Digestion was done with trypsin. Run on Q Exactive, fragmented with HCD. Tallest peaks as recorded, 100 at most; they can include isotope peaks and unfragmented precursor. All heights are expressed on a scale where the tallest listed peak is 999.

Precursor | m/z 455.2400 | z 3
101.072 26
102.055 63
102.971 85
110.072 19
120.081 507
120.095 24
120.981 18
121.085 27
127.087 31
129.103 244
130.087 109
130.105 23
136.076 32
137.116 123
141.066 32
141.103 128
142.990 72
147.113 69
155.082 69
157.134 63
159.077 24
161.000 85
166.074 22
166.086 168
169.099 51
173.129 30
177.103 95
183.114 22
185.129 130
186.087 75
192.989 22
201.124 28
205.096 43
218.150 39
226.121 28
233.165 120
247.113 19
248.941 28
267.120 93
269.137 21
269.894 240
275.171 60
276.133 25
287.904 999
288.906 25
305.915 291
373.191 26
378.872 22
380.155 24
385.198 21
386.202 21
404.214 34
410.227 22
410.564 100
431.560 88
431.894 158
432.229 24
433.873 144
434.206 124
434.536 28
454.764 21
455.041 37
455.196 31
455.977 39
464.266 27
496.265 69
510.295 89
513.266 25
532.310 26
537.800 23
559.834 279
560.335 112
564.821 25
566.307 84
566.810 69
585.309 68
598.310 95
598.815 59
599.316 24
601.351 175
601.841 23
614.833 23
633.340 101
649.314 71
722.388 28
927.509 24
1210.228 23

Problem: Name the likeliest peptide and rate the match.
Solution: APGFAQM[Oxidation]LKEGAK
Match probability: 99%

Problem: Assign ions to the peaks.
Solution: 120.081 -> imm. F, 129.103 -> y1-H2O, 141.103 -> a2, 130.087 -> y1-NH3, 598.310 -> y11++, 431.560 -> y12+++, 496.265 -> y9++, 147.113 -> y1, 102.055 -> imm. E, 275.171 -> y3, 598.815 -> y11++ isotope, 169.099 -> b2, 218.150 -> y2, 404.214 -> y4, 201.124 -> y2-NH3, 226.121 -> b3, 464.266 -> y9-CH4SO++, 121.085 -> imm. F isotope, 532.310 -> y5, 373.191 -> b4, 101.072 -> imm. Q, 276.133 -> int. GFA, 599.316 -> y11++ 2nd isotope, 130.105 -> y1-H2O isotope, 386.202 -> y4-H2O